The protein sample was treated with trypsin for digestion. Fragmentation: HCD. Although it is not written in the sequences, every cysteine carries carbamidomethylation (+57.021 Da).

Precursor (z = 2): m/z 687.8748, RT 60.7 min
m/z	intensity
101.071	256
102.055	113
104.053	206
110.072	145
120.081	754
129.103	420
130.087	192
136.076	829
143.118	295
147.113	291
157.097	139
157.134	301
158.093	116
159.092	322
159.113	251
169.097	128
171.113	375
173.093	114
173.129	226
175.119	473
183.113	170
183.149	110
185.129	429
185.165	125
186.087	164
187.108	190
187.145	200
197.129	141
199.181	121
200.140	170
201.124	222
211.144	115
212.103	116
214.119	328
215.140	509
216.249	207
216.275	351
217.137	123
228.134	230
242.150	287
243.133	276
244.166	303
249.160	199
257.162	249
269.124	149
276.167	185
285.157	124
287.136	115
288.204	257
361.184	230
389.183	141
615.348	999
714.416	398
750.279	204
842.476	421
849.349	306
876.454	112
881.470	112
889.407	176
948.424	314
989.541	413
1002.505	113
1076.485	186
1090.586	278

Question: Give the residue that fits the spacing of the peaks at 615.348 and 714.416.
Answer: It works out to 99.068, which fits valine (V) (residue mass 99.068).

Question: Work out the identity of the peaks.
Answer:
m/z 101.071: imm Q
m/z 102.055: imm E
m/z 120.081: imm F
m/z 129.103: a2
m/z 157.097: b2
m/z 158.093: y1-NH3
m/z 175.119: y1
m/z 186.087: int(GGA)
m/z 214.119: b3
m/z 257.162: a4
m/z 285.157: b4
m/z 287.136: int(GGAT)
m/z 288.204: y2
m/z 615.348: y5
m/z 714.416: y6
m/z 842.476: y7
m/z 989.541: y8
m/z 1090.586: y9

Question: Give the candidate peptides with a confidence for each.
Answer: VGGATFQVPTEIR
How sure: 0.99

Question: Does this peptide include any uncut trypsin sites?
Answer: No missed cleavages.

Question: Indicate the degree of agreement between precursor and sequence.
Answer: We calculate m/z 687.8724, so the error is +3.4 ppm.